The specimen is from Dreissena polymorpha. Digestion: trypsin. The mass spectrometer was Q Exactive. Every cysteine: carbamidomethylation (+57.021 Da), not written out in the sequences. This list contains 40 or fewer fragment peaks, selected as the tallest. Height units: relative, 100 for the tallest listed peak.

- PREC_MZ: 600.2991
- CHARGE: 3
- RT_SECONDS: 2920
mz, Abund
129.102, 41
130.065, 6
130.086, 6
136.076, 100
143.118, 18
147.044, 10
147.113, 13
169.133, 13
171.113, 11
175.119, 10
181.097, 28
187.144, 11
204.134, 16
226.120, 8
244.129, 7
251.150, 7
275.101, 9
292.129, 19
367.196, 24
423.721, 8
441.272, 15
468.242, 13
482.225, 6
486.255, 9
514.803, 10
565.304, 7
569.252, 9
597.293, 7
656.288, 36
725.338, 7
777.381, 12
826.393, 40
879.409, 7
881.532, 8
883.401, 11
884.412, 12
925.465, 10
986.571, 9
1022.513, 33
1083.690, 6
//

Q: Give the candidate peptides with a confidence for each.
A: YQEDKLPVGISSDYGK
Confidence: 99%

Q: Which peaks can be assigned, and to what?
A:
147.113	y1+
204.134	y2+
367.196	y3+
482.225	y4+
569.252	y5+
656.288	y6+
826.393	y8+
925.465	y9+
1022.513	y10+
292.129	b2+
777.381	b6+
129.102	y1-H2O+
130.086	y1-NH3+
275.101	b2-NH3+
143.118	internal GI-CO
171.113	internal GI
244.129	internal DK
486.255	internal EDKL
136.076	immonium Y

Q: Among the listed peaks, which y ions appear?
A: y1, y2, y3, y4, y5, y6, y8, y9 and y10.

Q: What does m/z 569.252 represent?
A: The ion y5+ accounts for m/z 569.252: the last 5 residues (SDYGK), charge 1+.

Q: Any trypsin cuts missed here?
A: 1, namely after K5.

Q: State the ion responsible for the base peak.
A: The signal at m/z 136.076 corresponds to immonium Y, namely the immonium ion of tyrosine.